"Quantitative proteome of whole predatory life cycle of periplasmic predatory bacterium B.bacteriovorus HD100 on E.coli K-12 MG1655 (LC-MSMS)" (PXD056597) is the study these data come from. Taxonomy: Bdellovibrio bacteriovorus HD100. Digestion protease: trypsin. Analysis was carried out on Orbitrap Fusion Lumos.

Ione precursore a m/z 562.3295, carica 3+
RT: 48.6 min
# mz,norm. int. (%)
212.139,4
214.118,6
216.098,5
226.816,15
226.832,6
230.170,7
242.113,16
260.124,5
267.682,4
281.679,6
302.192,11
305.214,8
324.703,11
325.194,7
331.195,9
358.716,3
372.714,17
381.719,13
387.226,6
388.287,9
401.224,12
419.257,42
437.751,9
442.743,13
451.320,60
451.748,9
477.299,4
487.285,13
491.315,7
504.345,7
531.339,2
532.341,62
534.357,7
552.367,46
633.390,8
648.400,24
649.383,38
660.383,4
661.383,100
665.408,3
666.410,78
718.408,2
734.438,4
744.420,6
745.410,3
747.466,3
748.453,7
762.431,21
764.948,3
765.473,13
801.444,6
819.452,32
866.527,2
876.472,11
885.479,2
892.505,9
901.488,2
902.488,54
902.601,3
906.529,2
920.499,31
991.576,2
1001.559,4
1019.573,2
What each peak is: y1 451.320, y2 552.367, y3 666.410, y4 765.473, y5 866.527, b1 419.257, b2 532.341, b3 661.383, b4 762.431, b5 819.452, b6 920.499, b7 1019.573, y2-H2O 534.357, y2-H2O^2 267.682, y3-H2O 648.400, y3-NH3 649.383, y3-H2O^2 324.703, y3-NH3^2 325.194, y4-H2O 747.466, y4-NH3 748.453, y6-NH3 906.529, b4-H2O 744.420, b4-NH3 745.410, b5-H2O 801.444, b6-H2O 902.488, b7-H2O 1001.559, a2 504.345, a3 633.390, a4 734.438, a6 892.505, a7 991.576, VN internal 214.118, NT internal 216.098, TGT-H2O internal 242.113, TGT internal 260.124, tag ion 305.214
Candidate peptides:
1) [+304.2071]-NLETGTVNTK[+304.2071] - secure, 99%
PTMs: a TMTpro tag on the N-terminus and a TMTpro tag on K10
Elemental formula: C60[13C]14H127N15[15N]4O24
Monoisotopic mass: 1683.9652 Da
Precursor error: +0.8 ppm
Backbone bonds with an ion: 9 of 9
From protein: DNA topoisomerase (ATP-hydrolyzing) (top6A, Q6MJB7)
Protein positions: 88-97
Taxon: Bdellovibrio bacteriovorus
Observed mass: 1683.967 Da
Order not shown by the fragments: none